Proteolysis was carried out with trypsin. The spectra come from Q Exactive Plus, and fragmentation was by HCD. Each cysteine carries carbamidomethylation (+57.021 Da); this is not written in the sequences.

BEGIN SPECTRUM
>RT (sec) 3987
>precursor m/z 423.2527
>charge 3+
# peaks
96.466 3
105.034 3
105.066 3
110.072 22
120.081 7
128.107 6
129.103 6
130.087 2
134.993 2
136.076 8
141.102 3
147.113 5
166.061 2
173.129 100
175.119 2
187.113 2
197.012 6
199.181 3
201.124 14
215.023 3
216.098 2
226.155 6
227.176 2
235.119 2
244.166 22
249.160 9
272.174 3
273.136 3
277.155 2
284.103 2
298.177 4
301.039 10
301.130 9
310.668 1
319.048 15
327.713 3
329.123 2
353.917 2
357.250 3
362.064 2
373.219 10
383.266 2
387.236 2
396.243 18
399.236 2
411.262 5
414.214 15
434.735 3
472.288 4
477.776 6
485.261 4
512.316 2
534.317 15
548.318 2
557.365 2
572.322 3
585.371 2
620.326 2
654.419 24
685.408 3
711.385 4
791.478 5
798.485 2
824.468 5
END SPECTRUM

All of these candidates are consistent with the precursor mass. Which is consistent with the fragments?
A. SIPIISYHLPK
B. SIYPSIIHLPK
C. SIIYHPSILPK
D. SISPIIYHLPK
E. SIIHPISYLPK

Answer C: SIIYHPSILPK.

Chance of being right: 99%
Matched peaks:
110.072: imm H
129.103: y1-H2O
130.087: y1-NH3
136.076: imm Y
147.113: y1
173.129: a2
199.181: int II-CO
201.124: b2
226.155: y2-H2O
227.176: int II
235.119: int HP
244.166: y2
249.160: int IY-CO
273.136: int YH-CO
277.155: int IY
298.177: int PSI
301.130: int YH
327.713: y6^2+
357.250: y3
387.236: y7-H2O^2+
396.243: y7^2+
411.262: int PSIL
414.214: int IYH
477.776: y8^2+
534.317: y9^2+
557.365: y5
654.419: y6
711.385: b6
791.478: y7